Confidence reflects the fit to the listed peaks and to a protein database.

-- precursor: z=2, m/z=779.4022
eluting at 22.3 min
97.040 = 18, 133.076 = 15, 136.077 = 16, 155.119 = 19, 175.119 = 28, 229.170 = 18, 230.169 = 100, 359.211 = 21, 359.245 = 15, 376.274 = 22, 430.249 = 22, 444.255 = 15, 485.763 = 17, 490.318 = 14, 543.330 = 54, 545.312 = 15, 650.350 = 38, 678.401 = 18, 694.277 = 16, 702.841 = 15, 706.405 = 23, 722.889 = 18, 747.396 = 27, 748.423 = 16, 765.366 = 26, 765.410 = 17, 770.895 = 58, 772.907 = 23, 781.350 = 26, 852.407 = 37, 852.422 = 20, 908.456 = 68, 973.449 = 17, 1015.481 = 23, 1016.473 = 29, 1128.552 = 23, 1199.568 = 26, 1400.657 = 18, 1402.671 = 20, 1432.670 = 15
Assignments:
376.274  y(1) +K(+229.16)
490.318  y(2) +N
650.350  y(3) +C(+57.02)
765.366  y(4) +D
852.407  y(5) +S
1015.481  y(6) +Y
1128.552  y(7) +L
359.211  b(1) +(+229.16)-E
430.249  b(2) +A
543.330  b(3) +L
706.405  b(4) +Y
908.456  b(6) +SD
359.245  y(1)-NH3
678.401  a(4)
770.895  precursor-NH3^2
136.077  imm. Y
230.169  whole tag
Suggested sequence: (+229.16)-EALYSDC(+57.02)NK(+229.16), 0.99
Modified residues: a TMT 6/10/11-plex tag on the N-terminus, carbamidomethylation on C7 and a TMT 6/10/11-plex tag on K9; Theoretical neutral mass: 1556.7910 Da; Protein match: Prostaglandin E synthase 2 (HaLaN_01441, A0A699YID3); Precursor neutral mass: 1556.790 Da; Order not shown by the fragments: none

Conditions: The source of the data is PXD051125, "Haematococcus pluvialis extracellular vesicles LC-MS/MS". Sample conditions: organism: Haematococcus pluvialis; material: extracellular vesicles from culture medium; treatment: high light (350 µmol/m2/s) and sodium acetate (45 mM) stress; extract: exosome protein extraction kit, tryptic peptides; method: TMT labelling, HPLC fractionation, LC-MS/MS. The digest was prepared with trypsin.